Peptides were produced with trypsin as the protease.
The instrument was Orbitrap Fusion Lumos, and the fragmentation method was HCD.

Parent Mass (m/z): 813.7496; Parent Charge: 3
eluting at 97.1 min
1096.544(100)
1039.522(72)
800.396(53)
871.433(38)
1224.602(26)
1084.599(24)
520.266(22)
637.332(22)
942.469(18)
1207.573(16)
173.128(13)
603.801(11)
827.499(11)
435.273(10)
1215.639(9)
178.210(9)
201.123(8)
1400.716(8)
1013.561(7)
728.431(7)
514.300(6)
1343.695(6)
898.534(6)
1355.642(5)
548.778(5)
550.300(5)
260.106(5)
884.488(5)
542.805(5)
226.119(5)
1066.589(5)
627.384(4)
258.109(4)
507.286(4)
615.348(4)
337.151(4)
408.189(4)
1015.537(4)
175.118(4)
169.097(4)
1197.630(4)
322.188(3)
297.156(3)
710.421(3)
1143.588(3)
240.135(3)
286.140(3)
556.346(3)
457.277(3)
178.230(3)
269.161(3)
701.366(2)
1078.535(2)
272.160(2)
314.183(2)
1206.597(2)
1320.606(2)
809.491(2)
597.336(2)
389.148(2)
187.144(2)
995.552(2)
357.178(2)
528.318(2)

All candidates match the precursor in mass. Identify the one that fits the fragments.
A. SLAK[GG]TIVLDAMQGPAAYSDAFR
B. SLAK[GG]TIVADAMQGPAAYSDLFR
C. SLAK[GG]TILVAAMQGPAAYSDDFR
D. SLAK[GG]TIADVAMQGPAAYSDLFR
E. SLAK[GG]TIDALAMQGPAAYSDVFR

B = SLAK[GG]TIVADAMQGPAAYSDLFR. Ion matches (b and y): 9 for A, 28 for B, 7 for C, 26 for D and 7 for E.

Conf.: near certain
Peaks accounted for: 175.118 y1, 322.188 y2, 435.273 y3, 550.300 y4, 637.332 y5, 800.396 y6, 871.433 y7, 942.469 y8, 1039.522 y9, 520.266 y9(2+), 1096.544 y10, 548.778 y10(2+), 1224.602 y11, 1355.642 y12, 201.123 b2, 272.160 b3, 514.300 b4, 615.348 b5, 728.431 b6, 827.499 b7, 898.534 b8, 1013.561 b9, 507.286 b9(2+), 1084.599 b10, 542.805 b10(2+), 1215.639 b11, 1343.695 b12, 1400.716 b13, 1078.535 y10-H2O, 1206.597 y11-H2O, 1207.573 y11-NH3, 603.801 y11-H2O(2+), 597.336 b5-H2O, 710.421 b6-H2O, 809.491 b7-H2O, 995.552 b9-H2O, 1066.589 b10-H2O, 1197.630 b11-H2O, 173.128 a2, 169.097 int PA, 226.119 int GPA, 240.135 int PAA, 258.109 int ADA, 260.106 int MQ, 286.140 int VAD, 297.156 int GPAA, 314.183 int AK[GG], 357.178 int VADA, 389.148 int ADAM, 457.277 int K[GG]TI, 528.318 int LAK[GG]T, 556.346 int K[GG]TIV